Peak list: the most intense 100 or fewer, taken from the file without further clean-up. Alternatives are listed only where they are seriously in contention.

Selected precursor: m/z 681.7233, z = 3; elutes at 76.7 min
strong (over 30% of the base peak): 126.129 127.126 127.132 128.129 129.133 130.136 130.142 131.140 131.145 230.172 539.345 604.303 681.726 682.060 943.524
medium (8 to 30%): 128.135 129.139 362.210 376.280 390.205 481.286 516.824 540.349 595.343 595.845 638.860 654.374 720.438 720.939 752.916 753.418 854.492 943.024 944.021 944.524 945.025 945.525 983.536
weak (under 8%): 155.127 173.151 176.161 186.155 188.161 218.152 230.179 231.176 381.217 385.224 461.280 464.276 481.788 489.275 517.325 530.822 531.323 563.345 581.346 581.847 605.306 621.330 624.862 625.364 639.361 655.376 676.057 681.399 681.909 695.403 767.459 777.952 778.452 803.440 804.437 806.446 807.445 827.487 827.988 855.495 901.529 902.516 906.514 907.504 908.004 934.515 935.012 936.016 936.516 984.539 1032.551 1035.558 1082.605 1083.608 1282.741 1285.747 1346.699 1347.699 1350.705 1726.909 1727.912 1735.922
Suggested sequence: (+229.16)-C(+57.02)VDK(+229.16)VESIDYK(+229.16) (almost certain, 99%)
Mods: a TMT 6/10/11-plex tag on the N-terminus, carbamidomethylation on C1, a TMT 6/10/11-plex tag on K4 and a TMT 6/10/11-plex tag on K11
Mass error: +7.5 ppm
Share of listed intensity explained: 78%
Backbone bonds with an ion: 10 of 10
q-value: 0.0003
From protein: Small ribosomal subunit protein bS18 (rpsR, Q24MB9)
Protein positions: 17-27
Protein's organism: Desulfitobacterium hafniense
Precursor neutral mass: 2042.148 Da
Order not fixed by the main ion series: none
Ion assignments: 126.129 -> reporter; 127.126 -> reporter; 127.132 -> reporter; 128.129 -> reporter; 128.135 -> reporter; 129.133 -> reporter; 129.139 -> reporter; 130.136 -> reporter; 130.142 -> reporter; 131.140 -> reporter; 131.145 -> reporter; 230.172 -> cleaved tag; 231.176 -> cleaved tag+i; 362.210 -> a1; 376.280 -> y1; 390.205 -> b1; 461.280 -> a2; 481.286 -> b4(2+); 481.788 -> b4(2+)+i; 489.275 -> b2; 530.822 -> b5(2+); 531.323 -> b5(2+)+i; 539.345 -> y2; 540.349 -> y2+i; 595.343 -> b6(2+); 595.845 -> b6(2+)+i; 604.303 -> b3; 605.306 -> b3+i; 638.860 -> b7(2+); 639.361 -> b7(2+)+i; 654.374 -> y3; 655.376 -> y3+i; 676.057 -> p-NH3(3+); 681.726 -> p(3+); 682.060 -> p(3+)+i; 695.403 -> b8(2+); 720.438 -> y8(2+); 720.939 -> y8(2+)+i; 752.916 -> b9(2+); 753.418 -> b9(2+)+i; 767.459 -> y4; 777.952 -> y9(2+); 778.452 -> y9(2+)+i; 827.487 -> y10(2+); 827.988 -> y10(2+)+i; 854.492 -> y5; 855.495 -> y5+i; 983.536 -> y6; 984.539 -> y6+i; 1082.605 -> y7; 1083.608 -> y7+i

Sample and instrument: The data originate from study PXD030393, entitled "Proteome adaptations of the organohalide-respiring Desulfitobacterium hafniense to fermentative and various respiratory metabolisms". Source organism: Desulfitobacterium hafniense DCB-2. Sample details: strain: DCB-2; material: cells; extract: OFF-Gel peptide fraction; fraction: 02. Cleavage enzyme: trypsin. MS2 spectra: HCD, acquired on Orbitrap Fusion Lumos.